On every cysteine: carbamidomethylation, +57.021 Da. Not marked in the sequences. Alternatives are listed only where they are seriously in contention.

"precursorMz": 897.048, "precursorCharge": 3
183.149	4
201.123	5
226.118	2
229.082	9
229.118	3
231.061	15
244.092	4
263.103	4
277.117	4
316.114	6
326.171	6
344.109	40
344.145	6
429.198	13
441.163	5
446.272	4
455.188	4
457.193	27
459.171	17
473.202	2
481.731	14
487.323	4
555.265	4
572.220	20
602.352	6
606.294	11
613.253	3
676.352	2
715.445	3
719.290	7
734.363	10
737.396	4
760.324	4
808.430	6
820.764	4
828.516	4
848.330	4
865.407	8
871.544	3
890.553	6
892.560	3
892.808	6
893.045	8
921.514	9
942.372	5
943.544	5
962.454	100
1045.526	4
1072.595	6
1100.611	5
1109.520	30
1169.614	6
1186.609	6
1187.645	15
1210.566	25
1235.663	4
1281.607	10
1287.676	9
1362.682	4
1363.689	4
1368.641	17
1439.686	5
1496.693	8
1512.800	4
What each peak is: y4 (446.272), y5 +C (606.294), y6 +Q (734.363), y7 +M (865.407), y8 +P (962.454), y8++ (481.731), y9 +F (1109.520), y9++ (555.265), y10 +T (1210.566), y11 +A (1281.607), y12 +S (1368.641), y13 +A (1439.686), y14 +G (1496.693), int(DL-CO) (201.123), int(DL) (229.118), int(DD) (231.061), int(GDA) (244.092), int(DF) (263.103), int(FE) (277.117), int(DDL) (344.145), int(DDLD) (459.171)
Top hit: [Carbamyl]-ADDLDFETGDAGASATFPMQCSALR
How sure: 90%
Close rivals: none close
Formula: C111H169N31O43S2; Bond coverage: 11 of 24; Precursor neutral mass: 2688.122 Da; Order not fixed by the main ion series: A1-A11, S22-R25

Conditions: Sample species: Homo sapiens. Experimental condition: material: cell lysate tryptic digest; method: 1D RP UHPLC-MS/MS, 480 min gradient. Digestion protease: trypsin. Note that fragmentation was by HCD.